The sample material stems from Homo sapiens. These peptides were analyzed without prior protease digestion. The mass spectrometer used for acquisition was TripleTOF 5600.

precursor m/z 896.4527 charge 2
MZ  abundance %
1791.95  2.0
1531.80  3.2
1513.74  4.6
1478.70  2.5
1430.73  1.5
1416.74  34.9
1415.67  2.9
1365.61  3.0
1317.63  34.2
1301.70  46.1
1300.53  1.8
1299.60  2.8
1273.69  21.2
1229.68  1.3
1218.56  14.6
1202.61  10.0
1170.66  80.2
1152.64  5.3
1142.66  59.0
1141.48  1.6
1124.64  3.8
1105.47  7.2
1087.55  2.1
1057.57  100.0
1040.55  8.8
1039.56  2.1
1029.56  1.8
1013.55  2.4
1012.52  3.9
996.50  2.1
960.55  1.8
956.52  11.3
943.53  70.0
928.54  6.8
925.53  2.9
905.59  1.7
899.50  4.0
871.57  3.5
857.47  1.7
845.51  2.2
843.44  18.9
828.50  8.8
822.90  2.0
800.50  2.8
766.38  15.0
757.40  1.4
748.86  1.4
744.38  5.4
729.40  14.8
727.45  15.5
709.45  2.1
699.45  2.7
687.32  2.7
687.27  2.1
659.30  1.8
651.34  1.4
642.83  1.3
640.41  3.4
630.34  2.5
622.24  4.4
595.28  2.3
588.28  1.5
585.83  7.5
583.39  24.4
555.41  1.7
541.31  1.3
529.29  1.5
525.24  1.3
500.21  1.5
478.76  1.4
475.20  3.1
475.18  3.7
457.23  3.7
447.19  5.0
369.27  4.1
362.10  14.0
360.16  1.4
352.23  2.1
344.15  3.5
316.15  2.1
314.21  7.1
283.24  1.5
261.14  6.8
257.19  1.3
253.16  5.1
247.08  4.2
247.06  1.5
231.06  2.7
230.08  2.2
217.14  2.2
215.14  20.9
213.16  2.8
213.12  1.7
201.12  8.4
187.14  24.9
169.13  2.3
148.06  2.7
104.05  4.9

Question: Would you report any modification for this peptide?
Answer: None to report.

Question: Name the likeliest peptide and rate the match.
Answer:
#1 TIVLRGSTDNLMDDIE - confident

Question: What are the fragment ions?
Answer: immonium M at 104.05 | y1 at 148.06 | a2 at 187.14 | int. IV at 213.16 | b2 at 215.14 | int. DN at 230.08 | int. DD at 231.06 | int. MD at 247.08 | y2 at 261.14 | b3 at 314.21 | int. DDI at 344.15 | int. LMD at 360.16 | int. MDD at 362.10 | int. VLR at 369.27 | b10++ at 529.29 | b5 at 583.39 | b11++ at 585.83 | y5 at 622.24 | b6 at 640.41 | b12-NH3++ at 642.83 | b12++ at 651.34 | a7 at 699.45 | b7-H2O at 709.45 | b7 at 727.45 | b14-H2O++ at 757.40 | b14++ at 766.38 | a8 at 800.50 | b15++ at 822.90 | b8 at 828.50 | b9-H2O at 925.53 | b9 at 943.53 | b10-H2O at 1039.56 | b10-NH3 at 1040.55 | b10 at 1057.57 | a11 at 1142.66 | b11-H2O at 1152.64 | b11 at 1170.66 | a12 at 1273.69 | b12 at 1301.70 | y12 at 1365.61 | b13 at 1416.74 | y13 at 1478.70 | b14-H2O at 1513.74 | b14 at 1531.80

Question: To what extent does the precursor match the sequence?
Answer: The calculated m/z equals 896.4433; accordingly, the error equals +10.5 ppm.

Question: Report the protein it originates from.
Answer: T-complex protein 1 subunit theta (CCT8, P50990), residues 374 to 389.

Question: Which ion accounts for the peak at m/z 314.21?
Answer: The peak at m/z 314.21 is b3: the first 3 residues (TIV), charge 1+.